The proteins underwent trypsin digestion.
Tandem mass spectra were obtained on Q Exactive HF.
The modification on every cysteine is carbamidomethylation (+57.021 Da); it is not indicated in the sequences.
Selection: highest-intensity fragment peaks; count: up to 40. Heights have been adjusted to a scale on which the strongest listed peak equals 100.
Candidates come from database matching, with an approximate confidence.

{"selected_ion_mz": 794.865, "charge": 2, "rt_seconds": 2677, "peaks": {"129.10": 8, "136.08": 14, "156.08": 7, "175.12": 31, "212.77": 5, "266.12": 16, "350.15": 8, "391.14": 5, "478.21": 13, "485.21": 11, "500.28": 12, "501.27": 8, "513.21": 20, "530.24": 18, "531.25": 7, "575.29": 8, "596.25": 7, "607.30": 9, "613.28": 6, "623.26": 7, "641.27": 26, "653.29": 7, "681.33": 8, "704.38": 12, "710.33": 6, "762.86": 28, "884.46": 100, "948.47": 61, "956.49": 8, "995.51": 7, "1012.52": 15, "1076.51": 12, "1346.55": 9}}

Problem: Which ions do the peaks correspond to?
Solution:
175.12,y_1
500.28,y_4
704.38,y_6
948.47,y_8
1076.51,y_9
607.30,y_10++
513.21,b_4
641.27,b_5
884.46,y_8-CH4SO
1012.52,y_9-CH4SO
575.29,y_10-CH4SO++
623.26,b_5-H2O
485.21,a_4
613.28,a_5
266.12,internal-HQ
350.15,internal-PDH
478.21,internal-PDHQ
136.08,Imm-Y

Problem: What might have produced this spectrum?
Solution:
- YPDHQPM[Oxidation]GFPLDR - 99%